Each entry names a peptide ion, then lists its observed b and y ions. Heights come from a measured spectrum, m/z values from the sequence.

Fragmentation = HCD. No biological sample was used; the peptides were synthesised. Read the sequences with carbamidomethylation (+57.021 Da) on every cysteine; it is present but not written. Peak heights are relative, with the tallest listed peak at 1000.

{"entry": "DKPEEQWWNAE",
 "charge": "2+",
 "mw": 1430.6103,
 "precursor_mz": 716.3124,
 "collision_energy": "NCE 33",
 "msms": [[148.06,920,"y1"],[219.10,1000,"y2"],[244.13,360,"b2"],[333.14,220,"y3"],[457.21,30,"b7^2"],[519.22,70,"y4"],[550.25,40,"b8^2"],[599.27,150,"b5"],[607.27,30,"b9^2"],[642.79,40,"b10^2"],[705.30,30,"y5"],[727.33,310,"b6"],[913.41,430,"b7"],[1099.48,130,"b8"],[1188.50,30,"y9"],[1213.53,80,"b9"]]}

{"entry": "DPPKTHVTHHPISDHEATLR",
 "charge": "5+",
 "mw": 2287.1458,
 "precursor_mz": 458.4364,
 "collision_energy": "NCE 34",
 "msms": [[175.12,758,"y1"],[213.09,61,"b2"],[226.12,30,"b6^3"],[288.20,151,"y2"],[363.70,303,"y6^2"],[380.20,212,"y10^3"],[389.25,424,"y3"],[421.21,91,"y7^2"],[425.89,61,"y11^3"],[460.29,1000,"y4"],[464.73,394,"y8^2"],[471.57,61,"y12^3"],[483.25,61,"b13^3"],[505.26,61,"y13^3"],[521.27,273,"y9^2"],[538.28,61,"y14^3"],[569.80,394,"y10^2"],[583.96,30,"y15^3"],[589.33,636,"y5"],[617.65,61,"y16^3"],[638.33,91,"y11^2"],[676.34,91,"b6"],[724.38,30,"b13^2"],[726.39,182,"y6"],[841.42,61,"y7"],[928.45,212,"y8"],[1041.53,30,"y9"],[1138.59,91,"y10"]]}

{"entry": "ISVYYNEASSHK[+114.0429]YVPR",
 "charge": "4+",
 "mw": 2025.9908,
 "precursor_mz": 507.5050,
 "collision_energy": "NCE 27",
 "msms": [[175.12,40,"y1"],[201.12,180,"b2"],[272.17,140,"y2"],[300.19,90,"b3"],[371.24,60,"y3"],[386.87,30,"y9^3"],[388.72,30,"y5^2"],[457.25,160,"y6^2"],[463.26,160,"b4"],[500.77,170,"y7^2"],[522.25,40,"y12^3"],[534.30,100,"y4"],[544.29,1000,"y8^2"],[576.61,160,"y13^3"],[579.80,950,"y9^2"],[609.63,60,"y14^3"],[626.32,60,"b5"],[638.64,40,"y15^3"],[644.33,460,"y10^2"],[701.35,540,"y11^2"],[776.44,100,"y5"],[782.88,540,"y12^2"],[864.41,590,"y13^2"],[869.40,50,"b7"],[913.50,30,"y6"],[1000.53,20,"y7"],[1087.56,40,"y8"]]}

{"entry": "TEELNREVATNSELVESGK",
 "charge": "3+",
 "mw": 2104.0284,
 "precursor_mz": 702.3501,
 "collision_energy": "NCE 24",
 "msms": [[147.11,20,"y1"],[204.13,60,"y2"],[231.10,630,"b2"],[291.17,160,"y3"],[360.14,200,"b3"],[372.19,10,"b6^2"],[420.21,240,"y4"],[424.72,30,"y8^2"],[436.71,250,"b7^2"],[473.22,100,"b4"],[481.74,70,"y9^2"],[486.24,330,"b8^2"],[519.28,280,"y5"],[521.76,280,"b9^2"],[532.27,190,"y10^2"],[567.79,70,"y11^2"],[572.29,170,"b10^2"],[617.32,20,"y12^2"],[629.31,110,"b11^2"],[632.36,380,"y6"],[672.82,190,"b12^2"],[737.34,120,"b13^2"],[743.37,60,"b6"],[759.89,30,"y14^2"],[761.40,290,"y7"],[793.89,90,"b14^2"],[816.91,210,"y15^2"],[843.42,40,"b15^2"],[848.44,460,"y8"],[872.41,180,"b7"],[873.46,290,"y16^2"],[907.94,30,"b16^2"],[937.98,1000,"y17^2"],[962.48,410,"y9"],[971.48,270,"b8"],[1002.50,50,"y18^2"],[1042.52,340,"b9"],[1063.53,290,"y10"],[1134.56,240,"y11"],[1143.56,90,"b10"],[1233.63,10,"y12"],[1257.61,20,"b11"]]}

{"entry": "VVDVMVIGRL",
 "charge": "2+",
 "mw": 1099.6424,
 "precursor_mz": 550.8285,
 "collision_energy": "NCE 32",
 "msms": [[132.10,40,"y1"],[199.14,240,"b2"],[314.17,410,"b3"],[345.22,130,"y3"],[413.24,80,"b4"],[458.31,200,"y4"],[544.28,50,"b5"],[557.38,270,"y5"],[688.42,490,"y6"],[787.49,200,"y7"],[902.51,1000,"y8"],[1001.58,90,"y9"]]}

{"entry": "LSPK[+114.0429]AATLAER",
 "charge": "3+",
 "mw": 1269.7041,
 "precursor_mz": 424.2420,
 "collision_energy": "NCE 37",
 "msms": [[175.12,730,"y1"],[201.12,400,"b2"],[304.16,170,"y2"],[375.20,1000,"y3"],[488.28,510,"y4"],[535.80,150,"y9^2"],[589.33,440,"y5"],[660.37,280,"y6"],[731.40,670,"y7"],[973.54,140,"y8"]]}

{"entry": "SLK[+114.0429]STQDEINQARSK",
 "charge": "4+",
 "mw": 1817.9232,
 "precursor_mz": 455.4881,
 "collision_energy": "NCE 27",
 "msms": [[147.11,80,"y1"],[201.12,250,"b2"],[222.13,40,"b3^2"],[234.14,20,"y2"],[265.65,10,"b4^2"],[295.17,20,"y5^2"],[316.17,20,"b5^2"],[352.20,170,"y6^2"],[354.18,20,"y9^3"],[380.20,10,"b6^2"],[390.25,60,"y3"],[408.74,270,"y7^2"],[430.55,40,"y11^3"],[437.72,20,"b7^2"],[443.26,190,"b3"],[461.28,200,"y4"],[473.26,280,"y8^2"],[530.29,30,"b4"],[530.77,1000,"y9^2"],[540.28,390,"y13^3"],[577.97,50,"y14^3"],[589.34,170,"y5"],[594.80,250,"y10^2"],[631.34,50,"b5"],[645.33,150,"y11^2"],[679.83,30,"b11^2"],[688.84,240,"y12^2"],[703.38,400,"y6"],[715.35,20,"b12^2"],[759.40,20,"b6"],[816.47,90,"y7"],[945.51,30,"y8"],[1060.54,30,"y9"]]}

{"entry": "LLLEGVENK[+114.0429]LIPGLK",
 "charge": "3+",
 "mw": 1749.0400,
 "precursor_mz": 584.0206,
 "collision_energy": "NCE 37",
 "msms": [[147.11,70,"y1"],[227.18,240,"b2"],[260.20,40,"y2"],[317.22,80,"y3"],[340.26,20,"b3"],[414.27,1000,"y4"],[469.30,50,"b4"],[527.36,140,"y5"],[612.35,10,"b10^2"],[612.87,10,"y10^2"],[640.44,90,"y6"],[705.90,10,"y12^2"],[868.48,50,"b8"],[882.58,30,"y7"],[996.62,60,"y8"],[1110.62,20,"b9"],[1125.66,80,"y9"],[1281.75,30,"y11"],[1410.80,10,"y12"]]}

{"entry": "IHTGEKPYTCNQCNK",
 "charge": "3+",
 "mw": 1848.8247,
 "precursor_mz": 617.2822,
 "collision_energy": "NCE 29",
 "msms": [[147.11,60,"y1"],[251.15,820,"b2"],[261.16,60,"y2"],[352.20,100,"b3"],[382.21,20,"b7^2"],[421.19,50,"y3"],[538.26,10,"b5"],[549.24,30,"y4"],[592.74,90,"y9^2"],[651.30,10,"b11^2"],[656.79,120,"y10^2"],[663.29,70,"y5"],[666.36,20,"b6"],[715.33,20,"b12^2"],[721.31,10,"y11^2"],[749.82,230,"y12^2"],[795.35,20,"b13^2"],[800.35,1000,"y13^2"],[823.32,90,"y6"],[852.37,20,"b14^2"],[868.88,50,"y14^2"],[924.37,160,"y7"],[1087.43,60,"y8"],[1184.48,360,"y9"]]}

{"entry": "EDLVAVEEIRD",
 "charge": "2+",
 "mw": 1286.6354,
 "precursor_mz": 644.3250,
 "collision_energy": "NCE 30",
 "msms": [[245.08,380,"b2"],[290.15,50,"y2"],[358.16,430,"b3"],[403.23,100,"y3"],[457.23,80,"b4"],[528.27,70,"b5"],[532.27,90,"y4"],[627.33,20,"b6"],[661.32,340,"y5"],[760.38,410,"y6"],[831.42,1000,"y7"],[930.49,270,"y8"],[1043.57,50,"y9"]]}

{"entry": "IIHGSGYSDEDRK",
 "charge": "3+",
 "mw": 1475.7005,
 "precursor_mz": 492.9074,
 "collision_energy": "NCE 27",
 "msms": [[152.11,71,"y2^2"],[209.62,10,"y3^2"],[227.18,71,"b2"],[274.15,41,"y4^2"],[303.21,61,"y2"],[331.66,41,"y5^2"],[364.23,102,"b3"],[375.17,122,"y6^2"],[418.24,51,"y3"],[456.71,31,"y7^2"],[485.22,31,"y8^2"],[528.73,31,"y9^2"],[547.28,102,"y4"],[557.24,357,"y10^2"],[565.31,51,"b6"],[625.77,1000,"y11^2"],[662.31,122,"y5"],[682.32,71,"y12^2"],[728.37,61,"b7"],[749.34,112,"y6"],[930.43,20,"b9"],[969.43,10,"y8"],[1056.46,20,"y9"],[1113.48,20,"y10"],[1174.50,10,"b11"]]}

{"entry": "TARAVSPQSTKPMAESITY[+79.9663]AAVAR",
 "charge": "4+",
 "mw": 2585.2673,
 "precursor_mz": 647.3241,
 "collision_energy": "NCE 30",
 "msms": [[173.09,20,"b2"],[175.12,90,"y1"],[246.16,150,"y2"],[345.22,150,"y3"],[400.23,20,"b4"],[406.22,70,"b8^2"],[416.19,640,"y7^2"],[416.26,250,"y4"],[449.74,20,"b9^2"],[472.73,110,"y8^2"],[487.30,390,"y5"],[499.30,180,"b5"],[548.28,30,"b16^3"],[586.33,380,"b6"],[619.66,100,"b18^3"],[678.36,40,"b13^2"],[713.88,70,"b14^2"],[730.33,530,"y6"],[778.40,260,"b15^2"],[811.44,110,"b8"],[821.91,400,"b16^2"],[831.38,1000,"y7"],[878.46,130,"b17^2"],[888.42,40,"y16^2"],[898.47,60,"b9"],[944.46,70,"y8"],[999.52,130,"b10"],[1031.49,40,"y9"],[1127.62,70,"b11"]]}

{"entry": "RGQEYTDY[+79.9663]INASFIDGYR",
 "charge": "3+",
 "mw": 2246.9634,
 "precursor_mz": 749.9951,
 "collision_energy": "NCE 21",
 "msms": [[175.12,40,"y1"],[385.70,80,"y6^2"],[395.20,140,"y3"],[510.23,340,"y4"],[521.75,120,"y9^2"],[547.20,400,"b8^2"],[578.29,40,"y10^2"],[603.74,200,"b9^2"],[623.31,530,"y5"],[634.29,40,"b5"],[660.77,440,"b10^2"],[696.29,1000,"b11^2"],[735.34,80,"b6"],[739.80,230,"b12^2"],[770.38,470,"y6"],[813.34,30,"b13^2"],[850.37,130,"b7"],[857.42,660,"y7"],[869.88,40,"b14^2"],[928.45,300,"y8"],[1042.50,420,"y9"],[1093.40,470,"b8"],[1206.48,220,"b9"]]}

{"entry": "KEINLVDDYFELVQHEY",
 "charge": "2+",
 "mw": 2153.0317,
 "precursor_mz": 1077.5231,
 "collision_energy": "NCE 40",
 "msms": [[182.08,110,"y1"],[258.14,380,"b2"],[371.23,670,"b3"],[448.18,1000,"y3"],[485.27,140,"b4"],[576.24,130,"y4"],[598.36,260,"b5"],[675.31,150,"y5"],[697.42,130,"b6"],[788.39,80,"y6"],[812.45,80,"b7"],[917.44,60,"y7"],[927.48,120,"b8"],[1064.50,50,"y8"],[1090.54,150,"b9"],[1366.65,70,"b11"]]}